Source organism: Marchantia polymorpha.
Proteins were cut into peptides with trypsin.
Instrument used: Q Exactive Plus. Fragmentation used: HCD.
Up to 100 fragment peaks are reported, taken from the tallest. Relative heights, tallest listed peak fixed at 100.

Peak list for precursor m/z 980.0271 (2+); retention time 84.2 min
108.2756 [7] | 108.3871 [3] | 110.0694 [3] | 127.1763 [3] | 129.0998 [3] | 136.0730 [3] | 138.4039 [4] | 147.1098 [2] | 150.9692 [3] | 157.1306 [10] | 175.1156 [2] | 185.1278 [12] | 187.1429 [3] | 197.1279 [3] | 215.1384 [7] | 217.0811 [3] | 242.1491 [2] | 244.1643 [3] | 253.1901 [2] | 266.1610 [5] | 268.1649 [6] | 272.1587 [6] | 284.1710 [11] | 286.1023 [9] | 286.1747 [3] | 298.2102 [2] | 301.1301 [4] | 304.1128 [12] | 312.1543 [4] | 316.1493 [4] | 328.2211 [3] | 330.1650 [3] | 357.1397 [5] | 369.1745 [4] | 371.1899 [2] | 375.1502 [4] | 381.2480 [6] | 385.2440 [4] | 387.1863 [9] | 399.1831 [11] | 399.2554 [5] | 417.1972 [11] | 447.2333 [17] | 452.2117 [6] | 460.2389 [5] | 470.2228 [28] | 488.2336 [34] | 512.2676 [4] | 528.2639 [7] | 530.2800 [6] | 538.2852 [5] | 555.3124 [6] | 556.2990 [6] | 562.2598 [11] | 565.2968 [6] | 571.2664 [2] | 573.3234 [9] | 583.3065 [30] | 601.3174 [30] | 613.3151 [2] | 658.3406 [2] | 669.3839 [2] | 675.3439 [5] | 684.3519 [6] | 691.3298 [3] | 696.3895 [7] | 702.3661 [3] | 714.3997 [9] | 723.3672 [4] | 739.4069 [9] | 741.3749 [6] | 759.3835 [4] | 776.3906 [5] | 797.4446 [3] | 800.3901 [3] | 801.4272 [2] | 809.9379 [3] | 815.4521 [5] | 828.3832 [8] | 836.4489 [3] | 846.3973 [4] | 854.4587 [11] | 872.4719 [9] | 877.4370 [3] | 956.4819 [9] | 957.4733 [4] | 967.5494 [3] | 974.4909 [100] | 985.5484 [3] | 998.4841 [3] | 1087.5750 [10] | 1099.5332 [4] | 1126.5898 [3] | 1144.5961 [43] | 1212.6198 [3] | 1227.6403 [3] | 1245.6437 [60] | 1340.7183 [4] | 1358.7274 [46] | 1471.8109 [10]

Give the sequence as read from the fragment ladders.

A precursor at m/z 980.0271 with charge 2+ means a neutral mass of 1958.040 Da.

y-ion series, C-terminus onward, starting at 19.018 (water plus a proton):
y2 284.1710: +265.1532 = tentatively H + K, order unknown
y3 447.2333: +163.0623 = Y
y4 562.2598: +115.0265 = D
y5 675.3439: +113.0841 = L/I
y6 776.3906: +101.0467 = T
y7 877.4370: +101.0464 = T
y8 974.4909: +97.0539 = P
y9 1087.5750: +113.0841 = L/I
y10 1144.5961: +57.0211 = G
y11 1245.6437: +101.0476 = T
y12 1358.7274: +113.0837 = L/I
y13 1471.8109: +113.0835 = L/I
From the final y ion to the full peptide (MH+): 487.24 = a gap (residues unknown)

b series, read from the N-terminus, beginning at a proton (1.007):
b2 185.1278: +184.1205 = tentatively A + L/I, order unknown
b3 272.1587: +87.0309 = S
b4 387.1863: +115.0276 = D
b5 488.2336: +101.0473 = T
b6 601.3174: +113.0838 = L/I
b7 714.3997: +113.0823 = L/I
b8 815.4521: +101.0524 = T
b9 872.4719: +57.0198 = G
b10 985.5484: +113.0765 = L/I

These singly charged ions give only part of the sequence: <gap 184.1205>SDTLLTGLPTTLDY<gap 265.1532>. Any L could be I.

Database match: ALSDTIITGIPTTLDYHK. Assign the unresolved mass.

AL accounts for the 184.1205 gap (calc. 184.121).
HK accounts for the 265.1532 gap (calc. 265.154).
The peptide's calculated mass is 1958.036 Da.

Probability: 0.99
Annotated peaks: {"y2": 284.1710, "y3": 447.2333, "y4": 562.2598, "y5": 675.3439, "y6": 776.3906, "y7": 877.4370, "y8": 974.4909, "y9": 1087.5750, "y10": 1144.5961, "y11": 1245.6437, "y12": 1358.7274, "y13": 1471.8109, "b2": 185.1278, "b3": 272.1587, "b4": 387.1863, "b5": 488.2336, "b6": 601.3174, "b7": 714.3997, "b8": 815.4521, "b9": 872.4719, "b10": 985.5484, "y2-H2O": 266.1610, "y8-H2O": 956.4819, "y8-NH3": 957.4733, "y10-H2O": 1126.5898, "y11-H2O": 1227.6403, "y12-H2O": 1340.7183, "b4-H2O": 369.1745, "b5-H2O": 470.2228, "b6-H2O": 583.3065, "b7-H2O": 696.3895, "b8-H2O": 797.4446, "b9-H2O": 854.4587, "b10-H2O": 967.5494, "a2": 157.1306, "a3": 244.1643, "a5": 460.2389, "a6": 573.3234, "int TI-CO": 187.1429, "int TI-H2O": 197.1279, "int TI": 215.1384, "int DT": 217.0811, "int GIP": 268.1649, "int SDT-H2O": 286.1023, "int YH": 301.1301, "int SDT": 304.1128, "int DTI-H2O": 312.1543, "int LSD": 316.1493, "int TII": 328.2211, "int DTI": 330.1650, "int IITG": 385.2440, "int LSDT": 417.1972, "int PTTLD": 528.2639, "int PTTLDY": 691.3298, "H immonium": 110.0694, "Y immonium": 136.0730}